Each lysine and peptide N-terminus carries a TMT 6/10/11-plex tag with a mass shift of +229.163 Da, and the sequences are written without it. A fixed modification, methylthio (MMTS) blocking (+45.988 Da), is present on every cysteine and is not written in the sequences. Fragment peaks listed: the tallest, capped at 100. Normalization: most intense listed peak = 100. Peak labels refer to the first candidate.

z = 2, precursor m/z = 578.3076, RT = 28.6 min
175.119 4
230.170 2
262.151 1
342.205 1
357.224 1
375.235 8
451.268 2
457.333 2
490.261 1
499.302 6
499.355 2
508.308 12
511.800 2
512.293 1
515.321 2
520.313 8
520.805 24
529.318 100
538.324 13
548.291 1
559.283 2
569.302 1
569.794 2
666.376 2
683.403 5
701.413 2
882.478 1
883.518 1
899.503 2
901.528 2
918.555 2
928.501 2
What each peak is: y1 175.119; cleaved tag 230.170; y2 262.151; b4-H3PO4++ 342.205; y3-H2O 357.224; y3 375.235; y4 490.261; b2 499.355; parent-H3PO4++ 529.318; y5-H3PO4 559.283; parent-H2O++ 569.302; parent-NH3++ 569.794; b4-H3PO4 683.403; b6-H3PO4 883.518
Proposed peptide: LRS[Phospho]DLSR, confident, 99%
PTMs: phosphorylation on S3
Chemical formula: C42[13C]4H84N14[15N]O17P
Calculated monoisotopic mass: 1154.6012 Da
Measured neutral mass: 1154.601 Da
Order not shown by the fragments: L1-R2

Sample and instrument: Derived from Mus musculus. Recorded for this sample: strain: C57BL/6J; material: quadriceps muscle; extract: TiO2 phosphopeptide enrichment (acetyl-lysine flow-through); sex: female; mixed groups: young, aged, aged + Corylin, pooled reference. The sample was digested using trypsin. Instrument for these spectra: Orbitrap Fusion Lumos.